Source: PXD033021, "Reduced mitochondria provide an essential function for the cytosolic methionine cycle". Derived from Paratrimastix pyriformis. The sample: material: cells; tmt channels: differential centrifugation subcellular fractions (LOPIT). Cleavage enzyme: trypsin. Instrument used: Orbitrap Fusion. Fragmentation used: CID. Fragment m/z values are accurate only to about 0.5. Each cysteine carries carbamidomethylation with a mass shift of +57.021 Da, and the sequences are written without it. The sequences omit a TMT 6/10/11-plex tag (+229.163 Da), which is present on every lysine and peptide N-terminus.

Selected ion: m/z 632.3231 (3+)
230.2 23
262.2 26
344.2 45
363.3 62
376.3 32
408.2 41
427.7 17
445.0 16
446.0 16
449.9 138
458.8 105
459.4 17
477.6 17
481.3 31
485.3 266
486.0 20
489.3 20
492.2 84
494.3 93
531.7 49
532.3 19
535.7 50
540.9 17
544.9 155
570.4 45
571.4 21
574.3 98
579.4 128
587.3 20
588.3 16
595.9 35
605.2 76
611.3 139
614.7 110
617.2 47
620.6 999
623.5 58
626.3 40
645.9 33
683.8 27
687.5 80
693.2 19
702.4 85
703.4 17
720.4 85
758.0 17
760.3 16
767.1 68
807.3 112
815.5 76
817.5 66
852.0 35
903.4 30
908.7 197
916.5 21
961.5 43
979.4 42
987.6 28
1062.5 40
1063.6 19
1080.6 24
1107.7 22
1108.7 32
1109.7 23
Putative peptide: DTQLQTATSDLETSR
Match probability: 0.99
Modified residues: only the fixed ones | Chemical formula: C74[13C]4H132N21[15N]O32 | Theoretical neutral mass: 1893.9483 Da | Mass error: -0.4 ppm | Explained intensity: 43% | Order taken from the database: D1-Q3, S14-R15
Annotated peaks:
230.2 23 n/a
262.2 26 y2
344.2 45 n/a
363.3 62 y3
376.3 32 n/a
408.2 41 n/a
427.7 17 n/a
445.0 16 n/a
446.0 16 n/a
449.9 138 n/a
458.8 105 b6++
459.4 17 n/a
477.6 17 n/a
481.3 31 n/a
485.3 266 b7-H2O++
486.0 20 n/a
489.3 20 n/a
492.2 84 y4
494.3 93 b7++
531.7 49 n/a
532.3 19 n/a
535.7 50 n/a
540.9 17 n/a
544.9 155 b8++
570.4 45 n/a
571.4 21 n/a
574.3 98 b3
579.4 128 b9-H2O++
587.3 20 y5-H2O
588.3 16 n/a
595.9 35 n/a
605.2 76 n/a
611.3 139 n/a
614.7 110 n/a
617.2 47 n/a
620.6 999 n/a
623.5 58 n/a
626.3 40 n/a
645.9 33 b10++
683.8 27 n/a
687.5 80 b4
693.2 19 n/a
702.4 85 b11++ or y6-H2O
703.4 17 n/a
720.4 85 y6
758.0 17 n/a
760.3 16 n/a
767.1 68 n/a
807.3 112 y7
815.5 76 b5
817.5 66 b13++
852.0 35 b14-H2O++
903.4 30 n/a
908.7 197 y8
916.5 21 b6
961.5 43 n/a
979.4 42 y9
987.6 28 b7
1062.5 40 n/a
1063.6 19 n/a
1080.6 24 y10
1107.7 22 n/a
1108.7 32 n/a
1109.7 23 n/a